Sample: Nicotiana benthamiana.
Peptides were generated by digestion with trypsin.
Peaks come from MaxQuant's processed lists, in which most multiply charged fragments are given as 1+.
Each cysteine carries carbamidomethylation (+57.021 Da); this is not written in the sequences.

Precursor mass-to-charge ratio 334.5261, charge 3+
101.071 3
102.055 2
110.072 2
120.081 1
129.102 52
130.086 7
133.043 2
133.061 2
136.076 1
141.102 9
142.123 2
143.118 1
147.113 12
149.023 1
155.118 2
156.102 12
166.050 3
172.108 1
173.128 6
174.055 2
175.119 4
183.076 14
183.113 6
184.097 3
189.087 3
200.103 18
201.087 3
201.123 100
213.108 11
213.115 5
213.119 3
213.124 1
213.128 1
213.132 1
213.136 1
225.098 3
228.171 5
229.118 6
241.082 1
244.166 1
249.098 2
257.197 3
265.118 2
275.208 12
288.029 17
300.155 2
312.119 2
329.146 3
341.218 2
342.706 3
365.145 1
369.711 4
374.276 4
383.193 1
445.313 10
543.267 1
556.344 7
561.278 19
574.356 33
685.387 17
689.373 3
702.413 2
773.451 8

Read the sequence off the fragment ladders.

Precursor m/z 334.5261, charge 3+, neutral mass 1000.556 Da.

Series: y; read from: C-terminus; start: water plus a proton (19.018):
y1 147.113: +128.095 = K
y2 275.208: +128.095 = K
y3 374.276: +99.068 = V
y4 445.313: +71.037 = A
y5 574.356: +129.043 = E
y6 702.413: +128.057 = Q
y7 773.451: +71.038 = A
The whole peptide (MH+) lies 228.11 above the last y ion, matching possibly D + L/I, or E + V, or M + P

Reading the b ions from the N-terminus, with a proton (1.007) as the start:
b2 229.118: +228.111 = possibly D + L/I, or E + V, or M + P
b3 300.155: +71.037 = A

Combined: {228.111}AQEAVKK. These steps give only the mass of each gap.

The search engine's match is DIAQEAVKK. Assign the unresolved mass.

228.111: DI, 228.111 by calculation
The whole peptide comes to 1000.555 Da, against 1000.556 measured.

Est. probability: 99%
Fragment annotation:
* 101.071 = Imm-Q
* 102.055 = Imm-E
* 129.102 = y1-18
* 130.086 = y1-17
* 147.113 = y1
* 172.108 = int AQ-28
* 183.076 = int EA-18
* 200.103 = int AQ
* 201.087 = int EA
* 201.123 = a2
* 228.171 = int VK
* 229.118 = b2
* 257.197 = y2-18
* 275.208 = y2
* 300.155 = b3
* 329.146 = int AQE
* 342.706 = y6-18^2+
* 374.276 = y3
* 445.313 = y4
* 556.344 = y5-18
* 574.356 = y5
* 685.387 = y6-17
* 702.413 = y6
* 773.451 = y7